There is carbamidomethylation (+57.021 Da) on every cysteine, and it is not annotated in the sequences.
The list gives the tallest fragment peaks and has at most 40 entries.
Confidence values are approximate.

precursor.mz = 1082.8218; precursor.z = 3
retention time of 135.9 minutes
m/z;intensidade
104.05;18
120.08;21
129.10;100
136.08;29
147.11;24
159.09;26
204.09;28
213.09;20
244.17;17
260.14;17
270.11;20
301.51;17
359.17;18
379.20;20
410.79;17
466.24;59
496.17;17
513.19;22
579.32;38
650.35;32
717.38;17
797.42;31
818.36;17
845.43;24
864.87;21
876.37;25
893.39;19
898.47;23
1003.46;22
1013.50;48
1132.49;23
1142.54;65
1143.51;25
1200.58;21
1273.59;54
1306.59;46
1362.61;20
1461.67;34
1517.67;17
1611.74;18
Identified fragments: 129.10 (y1-H2O), 1142.54 (y10), 466.24 (y4), 1273.59 (y11), 1013.50 (y9), 579.32 (y5), 1461.67 (b13), 650.35 (y6), 797.42 (y7), 159.09 (Imm-W), 845.43 (b8), 147.11 (y1), 898.47 (y8), 864.87 (y15^2+), 120.08 (Imm-F), 213.09 (internal PD), 379.20 (y3), 1362.61 (b12), 893.39 (y16^2+), 104.05 (Imm-M), 359.17 (internal PNF), 717.38 (b6), 260.14 (y2-H2O)
Leading candidate: VMKPNFGASWDEVGPDNEMEDTFALSTMK, very strong, 99%
Modified residues: none
Monoisotopic mass: 3245.4355 Da
Precursor error: +2.5 ppm
Intensity explained: 66%
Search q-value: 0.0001
Observed mass: 3245.444 Da
Stretches of unproven order: V1-F6, G7-A8, S9-E12, P15-E18, T27-M28

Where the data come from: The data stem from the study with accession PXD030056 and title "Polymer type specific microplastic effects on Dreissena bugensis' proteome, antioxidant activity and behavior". Source species: Dreissena rostriformis bugensis. Recorded for this sample: material: digestive gland. Enzymatic digestion was performed using trypsin. Mass spectrometer used: Q Exactive HF-X.